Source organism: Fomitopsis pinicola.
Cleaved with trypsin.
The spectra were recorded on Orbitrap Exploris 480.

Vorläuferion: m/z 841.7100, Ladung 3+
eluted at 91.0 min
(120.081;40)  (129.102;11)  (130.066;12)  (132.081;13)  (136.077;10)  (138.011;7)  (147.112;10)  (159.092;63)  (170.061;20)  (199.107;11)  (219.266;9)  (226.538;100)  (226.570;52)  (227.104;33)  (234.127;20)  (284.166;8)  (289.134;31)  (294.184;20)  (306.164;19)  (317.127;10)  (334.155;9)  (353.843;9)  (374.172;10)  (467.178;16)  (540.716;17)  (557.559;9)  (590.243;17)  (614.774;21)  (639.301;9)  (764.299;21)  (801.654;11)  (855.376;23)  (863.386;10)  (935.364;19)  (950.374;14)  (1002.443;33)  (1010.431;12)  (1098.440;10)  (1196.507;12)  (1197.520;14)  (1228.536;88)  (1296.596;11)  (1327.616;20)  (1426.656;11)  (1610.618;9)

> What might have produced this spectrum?
WFDSNYHFVVPEFSEETDFK
Certainty: 0.99
Lower-ranked matches: n/a

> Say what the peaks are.
120.08 -> F immonium | 129.10 -> y1-H2O | 136.08 -> Y immonium | 147.11 -> y1 | 159.09 -> W immonium | 199.11 -> int(PE-CO) | 227.10 -> int(PE) | 294.18 -> y2 | 306.16 -> a2 | 334.16 -> b2 | 374.17 -> int(PEF) | 467.18 -> b7-NH3++ | 540.72 -> b8-NH3++ | 590.24 -> b9-NH3++ | 614.77 -> y10++ | 639.30 -> y5 | 855.38 -> y7 | 950.37 -> b7 | 1002.44 -> y8 | 1196.51 -> b9 | 1197.52 -> b9 iso1 | 1228.54 -> y10 | 1327.62 -> y11 | 1426.66 -> y12

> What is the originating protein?
5-methyltetrahydropteroyltriglutamate--homocysteine S-methyltransferase (FOMPIDRAFT_1022298, S8EFF6, Fomitopsis schrenkii), residues 116 to 135.

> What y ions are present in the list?
y1, y2, y5, y7, y8, y10, y11 and y12.

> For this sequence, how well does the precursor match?
Theoretical m/z = 841.7095, thus error = +0.6 ppm.